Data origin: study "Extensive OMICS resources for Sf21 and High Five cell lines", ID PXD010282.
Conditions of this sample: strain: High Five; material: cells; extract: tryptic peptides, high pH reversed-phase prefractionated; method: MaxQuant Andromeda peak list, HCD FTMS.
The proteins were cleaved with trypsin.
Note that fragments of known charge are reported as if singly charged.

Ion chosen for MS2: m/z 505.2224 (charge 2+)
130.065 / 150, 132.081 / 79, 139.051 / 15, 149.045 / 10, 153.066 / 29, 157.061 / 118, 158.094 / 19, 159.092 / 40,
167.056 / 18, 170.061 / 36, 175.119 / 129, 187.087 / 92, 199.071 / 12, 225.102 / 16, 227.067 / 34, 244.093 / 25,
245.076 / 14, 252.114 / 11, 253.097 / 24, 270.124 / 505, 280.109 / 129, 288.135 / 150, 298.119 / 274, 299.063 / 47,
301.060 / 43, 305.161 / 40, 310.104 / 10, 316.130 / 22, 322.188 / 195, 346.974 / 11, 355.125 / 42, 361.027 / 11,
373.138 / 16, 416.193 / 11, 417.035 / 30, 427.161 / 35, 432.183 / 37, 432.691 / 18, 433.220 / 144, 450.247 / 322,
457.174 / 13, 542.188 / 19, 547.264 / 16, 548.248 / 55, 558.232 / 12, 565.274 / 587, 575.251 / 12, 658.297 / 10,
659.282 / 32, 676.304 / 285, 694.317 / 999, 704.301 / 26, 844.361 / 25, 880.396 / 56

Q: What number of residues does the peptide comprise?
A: Length: 7 residues.

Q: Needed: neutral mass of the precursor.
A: The calculation (m/z − 1.00728) × 2 returns 1008.430 Da.

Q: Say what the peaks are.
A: y1-NH3 = 158.094, imm. W = 159.092, y1 = 175.119, int(ED-H2O) = 227.067, int(DQ) = 244.093, int(ED) = 245.076, a2 = 288.135, b2-H2O = 298.119, y2-NH3 = 305.161, b2 = 316.130, y2 = 322.188, int(EDQ-H2O) = 355.125, int(EDQ) = 373.138, b3-H2O = 427.161, y3-NH3 = 433.220, y3 = 450.247, b4-H2O = 542.188, y4-H2O = 547.264, y4-NH3 = 548.248, y4 = 565.274, y5-H2O = 676.304, y5 = 694.317, y6 = 880.396

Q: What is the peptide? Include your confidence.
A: EWEDQFR
Est. probability: 0.99
Alternatives: none in contention

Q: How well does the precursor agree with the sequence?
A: Computed m/z 505.2223, giving +0.1 ppm error.

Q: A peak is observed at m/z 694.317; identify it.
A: At m/z 694.317: y5, corresponding to the last 5 residues (EDQFR), charge 1+.

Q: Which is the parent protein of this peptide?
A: Membrane-associated progesterone receptor component 1 (LOC113507187, A0A7E5WZI4, Trichoplusia ni), residues 138 to 144.

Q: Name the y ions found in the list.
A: y1, y2, y3, y4, y5 and y6.